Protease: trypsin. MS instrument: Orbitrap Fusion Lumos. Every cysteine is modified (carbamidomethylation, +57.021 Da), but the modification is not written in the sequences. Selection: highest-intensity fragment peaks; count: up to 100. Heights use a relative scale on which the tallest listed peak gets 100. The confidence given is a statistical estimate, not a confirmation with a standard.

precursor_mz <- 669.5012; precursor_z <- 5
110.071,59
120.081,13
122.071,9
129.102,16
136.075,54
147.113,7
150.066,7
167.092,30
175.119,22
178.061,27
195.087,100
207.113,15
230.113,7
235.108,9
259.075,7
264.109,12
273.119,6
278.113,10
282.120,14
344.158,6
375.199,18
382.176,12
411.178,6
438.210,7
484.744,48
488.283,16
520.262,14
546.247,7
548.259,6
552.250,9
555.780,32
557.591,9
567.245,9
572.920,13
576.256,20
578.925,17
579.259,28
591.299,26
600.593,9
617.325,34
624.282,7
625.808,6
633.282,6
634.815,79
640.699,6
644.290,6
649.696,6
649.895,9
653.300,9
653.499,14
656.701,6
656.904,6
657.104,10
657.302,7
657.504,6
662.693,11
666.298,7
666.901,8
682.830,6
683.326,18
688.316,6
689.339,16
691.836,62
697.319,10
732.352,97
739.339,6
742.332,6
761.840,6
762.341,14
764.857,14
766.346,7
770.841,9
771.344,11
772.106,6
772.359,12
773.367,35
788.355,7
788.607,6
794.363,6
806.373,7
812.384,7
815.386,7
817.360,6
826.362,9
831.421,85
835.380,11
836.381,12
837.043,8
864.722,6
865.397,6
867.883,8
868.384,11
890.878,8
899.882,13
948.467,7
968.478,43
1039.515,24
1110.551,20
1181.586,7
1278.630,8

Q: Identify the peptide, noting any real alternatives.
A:
1. GHSFFIM[Oxidation]HEKYEEM[Oxidation]YNSAAAHVDEIAER | 0.99

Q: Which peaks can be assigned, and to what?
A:
b2: 195.087
y6: 732.352
y7: 831.421
y12^2: 634.815
y13^2: 691.836
H immonium: 110.071
Y immonium: 136.075
y8^2: 484.744
y8: 968.478
y14^2: 773.367
y5: 617.325
y10^2: 555.780
a2: 167.092
y11^2: 591.299
y9: 1039.515
y1: 175.119
y10: 1110.551
b5: 576.256
y13-17^2: 683.326
y3: 375.199
y4: 488.283
b6: 689.339
SF-28 internal: 207.113
b3: 282.120
y9^2: 520.262
y14-17^2: 764.857
F immonium: 120.081
b14^2: 899.882
b7: 836.381
b3-18: 264.109
SFF internal: 382.176
b11^2: 697.319
YN internal: 278.113
precursor-64^5 2nd isotope: 657.104
b13^2: 826.362
SF internal: 235.108
b14-18^2: 890.878
precursor-64^5 3rd isotope: 657.302
y11: 1181.586
SAA internal: 230.113
NSAA internal: 344.158
a5: 548.259
b11-18^2: 688.316
b4-18: 411.178
y12-18^2: 625.808
NSA internal: 273.119
precursor-64^5: 656.701
b13-18^2: 817.360
b12^2: 761.840
y13-18^2: 682.830
precursor-64^5 isotope: 656.904

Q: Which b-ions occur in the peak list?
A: b2, b3, b5, b6, b7, b11, b12, b13 and b14.

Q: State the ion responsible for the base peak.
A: The signal at m/z 195.087 corresponds to b2, namely the first 2 residues (GH), charge 1+.

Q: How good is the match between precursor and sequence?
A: By calculation the m/z is 669.5015, which means an error of -0.4 ppm.

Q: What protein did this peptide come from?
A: DNA starvation/stationary phase protection protein (CTM58_00960, A0A2G9IG00), residues 44 to 71; the same sequence is also encoded elsewhere (other genes: 3).